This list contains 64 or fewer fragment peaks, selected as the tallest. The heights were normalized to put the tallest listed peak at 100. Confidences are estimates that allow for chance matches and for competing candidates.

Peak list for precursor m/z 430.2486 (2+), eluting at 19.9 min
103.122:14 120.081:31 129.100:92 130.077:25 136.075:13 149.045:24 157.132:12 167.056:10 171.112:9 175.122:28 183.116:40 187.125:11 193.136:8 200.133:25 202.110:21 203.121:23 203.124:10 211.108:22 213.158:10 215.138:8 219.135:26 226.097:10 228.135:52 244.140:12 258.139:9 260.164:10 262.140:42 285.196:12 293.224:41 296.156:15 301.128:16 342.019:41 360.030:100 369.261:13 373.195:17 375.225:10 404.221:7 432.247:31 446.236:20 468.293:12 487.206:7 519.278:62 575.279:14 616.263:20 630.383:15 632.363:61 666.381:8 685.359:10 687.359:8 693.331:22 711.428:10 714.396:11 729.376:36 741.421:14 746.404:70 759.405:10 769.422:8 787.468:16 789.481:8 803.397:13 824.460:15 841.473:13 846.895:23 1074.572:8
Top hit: LNLSGIDK [0.99]
Formula: C37H66N10O13; Theoretical neutral mass: 858.4811 Da; Bond coverage: 6 of 7; Observed mass: 858.483 Da; Residues whose order the peaks leave open: D7-K8
Labelled peaks: b(2)-NH3 211.108, b(2) 228.135, y(2) 262.140, y(3) 375.225, y(4) 432.247, y(5) 519.278, y(6) 632.363, y(7)-NH3 729.376, y(7) 746.404

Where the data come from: Protein digestion was performed with trypsin.